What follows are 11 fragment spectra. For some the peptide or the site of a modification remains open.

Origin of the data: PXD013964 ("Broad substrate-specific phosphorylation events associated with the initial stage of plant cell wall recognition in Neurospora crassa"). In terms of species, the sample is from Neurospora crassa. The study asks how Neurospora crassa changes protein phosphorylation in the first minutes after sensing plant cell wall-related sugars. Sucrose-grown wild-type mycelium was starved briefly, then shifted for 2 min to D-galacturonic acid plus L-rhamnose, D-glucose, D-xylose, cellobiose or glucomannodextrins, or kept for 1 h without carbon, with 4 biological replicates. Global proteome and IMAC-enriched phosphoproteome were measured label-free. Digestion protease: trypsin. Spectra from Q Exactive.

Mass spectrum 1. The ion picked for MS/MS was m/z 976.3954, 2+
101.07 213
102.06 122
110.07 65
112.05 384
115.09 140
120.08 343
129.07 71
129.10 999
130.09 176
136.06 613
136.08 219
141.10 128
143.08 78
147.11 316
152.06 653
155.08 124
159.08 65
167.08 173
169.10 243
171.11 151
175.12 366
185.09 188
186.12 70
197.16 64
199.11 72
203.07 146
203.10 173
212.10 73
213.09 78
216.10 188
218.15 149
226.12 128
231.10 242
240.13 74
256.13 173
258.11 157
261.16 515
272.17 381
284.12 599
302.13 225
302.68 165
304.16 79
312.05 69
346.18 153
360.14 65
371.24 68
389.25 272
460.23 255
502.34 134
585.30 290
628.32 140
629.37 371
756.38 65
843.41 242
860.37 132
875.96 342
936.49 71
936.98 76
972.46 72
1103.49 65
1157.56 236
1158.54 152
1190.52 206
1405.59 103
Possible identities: {"DSVFSQSMESQS(+79.97)VNGGGR": 0.90, "DSVFSQSMES(+79.97)QSVNGGGR": 0.05}
PTMs: phosphorylation on S12 | Formula: C74H119N24O34PS | Error: -0.8 ppm | Intensity explained: 24%
Marked peaks under the best match: 175.12 = y1 | 346.18 = y4 | 460.23 = y5 | 203.07 = b2 | 302.13 = b3 | 628.32 = y7-98 | 756.38 = y8-98 | 843.41 = y9-98 | 972.46 = y10-98 | 1103.49 = y11-98 | 1190.52 = y12-98 | 284.12 = b3-18 | 101.07 = imm Q | 102.06 = imm E | 120.08 = imm F

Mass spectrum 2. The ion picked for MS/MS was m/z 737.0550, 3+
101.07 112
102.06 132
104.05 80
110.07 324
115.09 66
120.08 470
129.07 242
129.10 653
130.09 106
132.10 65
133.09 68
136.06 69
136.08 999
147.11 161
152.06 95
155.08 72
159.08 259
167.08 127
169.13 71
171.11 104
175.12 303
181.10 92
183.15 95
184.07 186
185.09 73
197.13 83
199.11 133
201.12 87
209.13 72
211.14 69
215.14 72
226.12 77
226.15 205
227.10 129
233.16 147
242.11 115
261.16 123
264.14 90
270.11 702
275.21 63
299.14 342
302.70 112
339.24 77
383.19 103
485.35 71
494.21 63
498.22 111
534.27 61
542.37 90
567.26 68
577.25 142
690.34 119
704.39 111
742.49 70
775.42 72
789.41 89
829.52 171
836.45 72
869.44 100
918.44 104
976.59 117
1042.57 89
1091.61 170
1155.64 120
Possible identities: {"KPTITAASSVIS(+79.97)EKERVEAI": 0.80}
Marked peaks: 132.10 = y1 | 226.15 = b2 | 1042.57 = y9-98 | 1155.64 = y10-98 | 836.45 = y16-98(2+) | 209.13 = b2-17 | 704.39 = p-98(3+) | 102.06 = imm E

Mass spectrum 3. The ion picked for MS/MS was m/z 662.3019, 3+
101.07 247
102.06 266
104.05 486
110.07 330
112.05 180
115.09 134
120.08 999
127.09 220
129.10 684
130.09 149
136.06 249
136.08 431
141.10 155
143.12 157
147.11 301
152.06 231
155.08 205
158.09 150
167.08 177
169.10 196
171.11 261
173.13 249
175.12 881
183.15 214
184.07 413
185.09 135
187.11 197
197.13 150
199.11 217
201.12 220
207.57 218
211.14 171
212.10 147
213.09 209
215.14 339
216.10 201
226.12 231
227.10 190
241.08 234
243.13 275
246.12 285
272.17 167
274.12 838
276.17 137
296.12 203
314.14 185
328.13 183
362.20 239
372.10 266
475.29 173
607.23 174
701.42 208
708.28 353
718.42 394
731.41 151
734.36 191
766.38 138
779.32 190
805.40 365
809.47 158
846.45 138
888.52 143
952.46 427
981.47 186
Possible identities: {"(+42.01)-S(+79.97)EPESATAAMGIGSVLNTK": 0.30, "(+42.01)-SEPESAT(+79.97)AAMGIGSVLNTK": 0.30, "(+42.01)-SEPES(+79.97)ATAAMGIGSVLNTK": 0.25}
Marked peaks under the best match: 147.11 = y1 | 362.20 = y3 | 475.29 = y4 | 718.42 = y7 | 888.52 = y9 | 129.10 = y1-18 | 130.09 = y1-17 | 241.08 = b2-98 | 102.06 = imm E | 104.05 = imm M

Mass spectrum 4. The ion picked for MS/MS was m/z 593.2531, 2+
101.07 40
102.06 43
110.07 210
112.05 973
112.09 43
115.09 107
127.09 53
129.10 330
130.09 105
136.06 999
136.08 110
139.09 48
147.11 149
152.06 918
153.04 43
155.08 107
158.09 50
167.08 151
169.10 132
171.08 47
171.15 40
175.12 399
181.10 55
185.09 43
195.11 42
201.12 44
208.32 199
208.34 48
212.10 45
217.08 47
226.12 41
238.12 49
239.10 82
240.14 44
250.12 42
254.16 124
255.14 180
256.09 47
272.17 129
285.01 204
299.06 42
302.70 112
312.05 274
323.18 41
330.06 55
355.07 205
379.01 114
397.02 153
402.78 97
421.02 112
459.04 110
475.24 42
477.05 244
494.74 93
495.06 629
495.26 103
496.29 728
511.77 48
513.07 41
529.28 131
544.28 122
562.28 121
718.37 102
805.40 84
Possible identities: {"VNS(+79.97)SGVSHYR": 0.80, "VNSS(+79.97)GVSHYR": 0.05}
Marked peaks under the best match: 175.12 = y1 | 475.24 = y3 | 562.28 = y4 | 718.37 = y6 | 805.40 = y7 | 158.09 = y1-17 | 494.74 = y9-98(2+) | 110.07 = imm H | 112.09 = imm R-17 | 136.08 = imm Y

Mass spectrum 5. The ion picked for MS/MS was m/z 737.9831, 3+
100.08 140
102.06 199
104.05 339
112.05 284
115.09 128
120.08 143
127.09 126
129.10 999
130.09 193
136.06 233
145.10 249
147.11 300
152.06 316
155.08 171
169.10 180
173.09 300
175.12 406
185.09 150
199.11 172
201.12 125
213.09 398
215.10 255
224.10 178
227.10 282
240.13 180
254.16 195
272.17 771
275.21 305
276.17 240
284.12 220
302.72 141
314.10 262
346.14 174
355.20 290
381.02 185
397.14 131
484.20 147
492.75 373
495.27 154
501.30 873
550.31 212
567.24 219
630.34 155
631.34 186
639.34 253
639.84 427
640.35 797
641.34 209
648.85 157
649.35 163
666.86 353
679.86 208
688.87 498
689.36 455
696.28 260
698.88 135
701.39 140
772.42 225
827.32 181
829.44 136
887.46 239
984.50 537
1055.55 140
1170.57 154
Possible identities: {"ATS(+79.97)EDVEMVDAPDAAEPEKK": 0.85, "AT(+79.97)SEDVEMVDAPDAAEPEKK": 0.10}
PTMs: phosphorylation on S3 | Formula: C88H143N22O40PS | Error: -0.7 ppm | Intensity explained: 36%
Marked peaks under the best match: 147.11 = y1 | 275.21 = y2 | 501.30 = y4 | 630.34 = y5 | 701.39 = y6 | 772.42 = y7 | 887.46 = y8 | 984.50 = y9 | 492.75 = y9(2+) | 1055.55 = y10 | 1170.57 = y11 | 173.09 = b2 | 129.10 = y1-18 | 130.09 = y1-17 | 155.08 = b2-18 | 145.10 = a2 | 284.12 = internal-DAP | 346.14 = internal-MVD | 102.06 = imm E | 104.05 = imm M

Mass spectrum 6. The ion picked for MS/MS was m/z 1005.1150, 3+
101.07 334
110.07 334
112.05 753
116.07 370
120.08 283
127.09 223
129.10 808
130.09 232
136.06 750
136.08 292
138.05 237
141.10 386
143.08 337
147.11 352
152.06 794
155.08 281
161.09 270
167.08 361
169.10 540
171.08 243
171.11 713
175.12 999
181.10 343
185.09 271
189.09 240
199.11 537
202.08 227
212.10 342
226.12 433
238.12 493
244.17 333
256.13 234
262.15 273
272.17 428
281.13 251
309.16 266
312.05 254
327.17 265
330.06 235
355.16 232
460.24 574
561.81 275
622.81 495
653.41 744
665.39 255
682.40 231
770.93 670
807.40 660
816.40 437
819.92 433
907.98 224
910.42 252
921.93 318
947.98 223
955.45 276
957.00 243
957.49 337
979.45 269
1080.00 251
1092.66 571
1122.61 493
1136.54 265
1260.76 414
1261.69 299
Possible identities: {"STPTGSLNSLDNDGSVGS(+79.97)PEQQNYGRPR": 0.65, "STPTGSLNSLDNDGS(+79.97)VGSPEQQNYGRPR": 0.20}
Marked peaks under the best match: 175.12 = y1 | 272.17 = y2 | 622.81 = y10(2+) | 189.09 = b2 | 807.40 = y15-98(2+) | 921.93 = y17-98(2+) | 979.45 = y18-98(2+) | 1136.54 = y21-98(2+) | 171.08 = b2-18 | 161.09 = a2 | 101.07 = imm Q | 136.08 = imm Y

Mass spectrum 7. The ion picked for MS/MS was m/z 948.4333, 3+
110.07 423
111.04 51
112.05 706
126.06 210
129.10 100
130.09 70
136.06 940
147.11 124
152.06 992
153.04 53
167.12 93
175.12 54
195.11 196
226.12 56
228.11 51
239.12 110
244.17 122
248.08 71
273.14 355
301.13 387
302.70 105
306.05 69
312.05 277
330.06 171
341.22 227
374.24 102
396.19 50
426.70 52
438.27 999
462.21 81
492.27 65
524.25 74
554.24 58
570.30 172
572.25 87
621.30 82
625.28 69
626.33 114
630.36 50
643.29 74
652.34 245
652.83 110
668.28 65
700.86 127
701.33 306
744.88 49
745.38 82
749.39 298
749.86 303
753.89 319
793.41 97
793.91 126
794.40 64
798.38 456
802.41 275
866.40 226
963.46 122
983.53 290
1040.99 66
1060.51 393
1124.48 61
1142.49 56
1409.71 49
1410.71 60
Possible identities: {"TMTHTATS(+79.97)NTNPPPSNQPQQQQGGIK": 0.35, "TMTHTAT(+79.97)SNTNPPPSNQPQQQQGGIK": 0.30, "TMTHTATSNT(+79.97)NPPPSNQPQQQQGGIK": 0.25}
Marked peaks under the best match: 147.11 = y1 | 374.24 = y4 | 630.36 = y6 | 983.53 = y9 | 492.27 = y9(2+) | 1409.71 = y13 | 753.89 = y14(2+) | 802.41 = y15(2+) | 572.25 = b5 | 643.29 = b6 | 129.10 = y1-18 | 130.09 = y1-17 | 744.88 = y14-18(2+) | 745.38 = y14-17(2+) | 793.41 = y15-18(2+) | 554.24 = b5-18 | 625.28 = b6-18 | 1142.49 = b11-98 | 110.07 = imm H | 793.91 = y15-18(2+) 13C | 1410.71 = y13 13C

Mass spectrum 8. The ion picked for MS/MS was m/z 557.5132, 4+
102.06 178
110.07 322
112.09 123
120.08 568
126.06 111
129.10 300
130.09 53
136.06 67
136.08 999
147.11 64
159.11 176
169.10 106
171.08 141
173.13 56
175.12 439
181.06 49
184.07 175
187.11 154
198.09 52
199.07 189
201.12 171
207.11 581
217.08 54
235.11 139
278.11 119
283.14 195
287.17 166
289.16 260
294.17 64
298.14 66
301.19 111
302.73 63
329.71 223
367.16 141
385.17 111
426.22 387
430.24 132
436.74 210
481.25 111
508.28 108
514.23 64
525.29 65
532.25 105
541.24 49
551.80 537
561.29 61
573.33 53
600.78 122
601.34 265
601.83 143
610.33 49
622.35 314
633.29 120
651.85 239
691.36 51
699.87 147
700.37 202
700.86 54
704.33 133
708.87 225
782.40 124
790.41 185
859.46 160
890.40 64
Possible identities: {"ESVSFYNTVSRPAS(+79.97)PVGGHR": 0.99}
PTMs: phosphorylation on S14 | Formula: C93H144N29O33P | Error: +0.8 ppm | Intensity explained: 66%
Marked peaks: 175.12 = y1 | 426.22 = y4 | 525.29 = y5 | 622.35 = y6 | 600.78 = y11(2+) | 700.86 = y13(2+) | 217.08 = b2 | 294.17 = y2-18 | 691.36 = y7-98 | 859.46 = y9-98 | 508.28 = y10-98(2+) | 551.80 = y11-98(2+) | 601.34 = y12-98(2+) | 651.85 = y13-98(2+) | 708.87 = y14-98(2+) | 790.41 = y15-98(2+) | 199.07 = b2-18 | 298.14 = b3-18 | 385.17 = b4-18 | 532.25 = b5-18 | 102.06 = a1 | 159.11 = internal-SV-28 | 169.10 = internal-PA | 173.13 = internal-TV-28 | 187.11 = internal-SV | 201.12 = internal-TV | 207.11 = internal-SF-28 | 235.11 = internal-SF | 278.11 = internal-YN | 110.07 = imm H | 112.09 = imm R-17 | 120.08 = imm F | 136.08 = imm Y

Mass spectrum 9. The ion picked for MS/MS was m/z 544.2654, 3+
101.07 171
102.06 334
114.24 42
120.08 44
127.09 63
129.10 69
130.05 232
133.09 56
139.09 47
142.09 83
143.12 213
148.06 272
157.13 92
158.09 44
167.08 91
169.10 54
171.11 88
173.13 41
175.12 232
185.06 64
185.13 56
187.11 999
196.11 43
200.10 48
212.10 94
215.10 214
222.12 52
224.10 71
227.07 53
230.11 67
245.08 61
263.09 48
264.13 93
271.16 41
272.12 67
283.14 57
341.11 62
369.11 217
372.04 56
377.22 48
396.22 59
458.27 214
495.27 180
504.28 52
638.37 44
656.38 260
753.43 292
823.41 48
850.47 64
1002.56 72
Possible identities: {"DVGIQTS(+79.97)PPPTPSVR": 0.85, "DVGIQT(+79.97)SPPPTPSVR": 0.15}
PTMs: phosphorylation on S7 | Formula: C67H112N19O26P | Error: -1.2 ppm | Intensity explained: 52%
Marked peaks under the best match: 175.12 = y1 | 458.27 = y4 | 656.38 = y6 | 753.43 = y7 | 377.22 = y7(2+) | 850.47 = y8 | 215.10 = b2 | 272.12 = b3 | 158.09 = y1-17 | 271.16 = y5-18(2+) | 638.37 = y6-18 | 187.11 = a2 | 143.12 = internal-GI-28 | 171.11 = internal-GI | 212.10 = internal-QT-18 | 230.11 = internal-QT | 101.07 = imm Q

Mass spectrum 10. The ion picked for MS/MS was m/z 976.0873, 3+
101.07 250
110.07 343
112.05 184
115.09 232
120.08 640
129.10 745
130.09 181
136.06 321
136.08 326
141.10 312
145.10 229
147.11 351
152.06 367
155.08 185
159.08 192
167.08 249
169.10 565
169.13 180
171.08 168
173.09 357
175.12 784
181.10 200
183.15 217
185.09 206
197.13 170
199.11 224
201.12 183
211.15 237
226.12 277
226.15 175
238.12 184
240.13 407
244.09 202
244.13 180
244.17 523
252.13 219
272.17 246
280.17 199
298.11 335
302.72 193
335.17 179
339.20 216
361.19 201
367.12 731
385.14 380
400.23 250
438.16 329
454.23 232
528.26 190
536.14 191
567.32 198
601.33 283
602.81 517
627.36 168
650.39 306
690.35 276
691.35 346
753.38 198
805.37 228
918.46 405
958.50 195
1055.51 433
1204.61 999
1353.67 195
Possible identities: {"(+42.01)-ADS(+79.97)SATT(+79.97)PAAAADQLANLHLDEVTGER": 0.65, "(+42.01)-ADS(+79.97)SAT(+79.97)TPAAAADQLANLHLDEVTGER": 0.10, "(+42.01)-ADSS(+79.97)ATT(+79.97)PAAAADQLANLHLDEVTGER": 0.10}
Marked peaks under the best match: 175.12 = y1 | 361.19 = y3 | 181.10 = y3(2+) | 690.35 = y6 | 805.37 = y7 | 918.46 = y8 | 1055.51 = y9 | 528.26 = y9(2+) | 1353.67 = y12 | 298.11 = b3-98 | 385.14 = b4-98 | 536.14 = b5-18 | 240.13 = internal-PAA | 101.07 = imm Q | 110.07 = imm H

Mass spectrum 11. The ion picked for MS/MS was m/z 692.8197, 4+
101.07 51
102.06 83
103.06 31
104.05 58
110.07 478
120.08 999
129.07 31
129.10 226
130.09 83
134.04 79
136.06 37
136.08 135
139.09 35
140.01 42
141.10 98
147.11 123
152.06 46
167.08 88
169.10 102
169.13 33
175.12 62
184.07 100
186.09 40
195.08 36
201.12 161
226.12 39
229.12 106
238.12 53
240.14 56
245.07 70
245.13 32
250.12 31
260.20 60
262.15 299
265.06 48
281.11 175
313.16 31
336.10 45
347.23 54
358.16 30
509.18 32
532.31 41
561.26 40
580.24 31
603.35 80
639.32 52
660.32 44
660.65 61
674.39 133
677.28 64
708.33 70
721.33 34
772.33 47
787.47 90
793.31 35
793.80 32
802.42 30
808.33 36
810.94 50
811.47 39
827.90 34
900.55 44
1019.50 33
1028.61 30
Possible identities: {"APS(+79.97)PM(+15.99)NGEHMPQTHEQLLAANASLK": 0.70, "APS(+79.97)PMNGEHM(+15.99)PQTHEQLLAANASLK": 0.30}
Marked peaks under the best match: 147.11 = y1 | 260.20 = y2 | 347.23 = y3 | 532.31 = y5 | 603.35 = y6 | 674.39 = y7 | 787.47 = y8 | 900.55 = y9 | 1028.61 = y10 | 810.94 = y15(2+) | 169.10 = b2 | 336.10 = b3 | 509.18 = b9(2+) | 129.10 = y1-18 | 130.09 = y1-17 | 201.12 = y4-17(2+) | 238.12 = b3-98 | 141.10 = a2 | 721.33 = internal-PQTHEQ | 101.07 = imm Q | 102.06 = imm E | 104.05 = imm M | 110.07 = imm H